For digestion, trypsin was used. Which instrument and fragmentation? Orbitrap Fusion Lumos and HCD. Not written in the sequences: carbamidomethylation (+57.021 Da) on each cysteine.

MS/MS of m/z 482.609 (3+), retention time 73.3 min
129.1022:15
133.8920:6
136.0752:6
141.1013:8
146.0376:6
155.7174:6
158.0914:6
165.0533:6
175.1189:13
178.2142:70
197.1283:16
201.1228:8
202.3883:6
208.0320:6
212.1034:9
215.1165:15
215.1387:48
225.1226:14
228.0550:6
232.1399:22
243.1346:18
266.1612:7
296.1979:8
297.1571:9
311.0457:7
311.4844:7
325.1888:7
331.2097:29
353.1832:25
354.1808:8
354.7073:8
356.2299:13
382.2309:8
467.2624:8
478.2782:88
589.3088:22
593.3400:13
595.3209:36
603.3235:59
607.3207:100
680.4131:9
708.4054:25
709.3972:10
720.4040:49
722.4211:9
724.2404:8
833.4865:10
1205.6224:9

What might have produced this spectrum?
EIQK(gg)ILEFVGR, probability 0.99

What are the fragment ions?
y1-NH3 at 158.0914; y1 at 175.1189; y2-NH3 at 215.1165; a2 at 215.1387; b2-H2O at 225.1226; y2 at 232.1399; b2 at 243.1346; y3 at 331.2097; b3-H2O at 353.1832; b5-H2O^2+ at 354.7073; internal-K(gg)I at 356.2299; y4 at 478.2782; y5-H2O at 589.3088; y9-H2O^2+ at 593.3400; b4-H2O at 595.3209; y5 at 607.3207; b5-H2O at 708.4054; y6 at 720.4040; y7 at 833.4865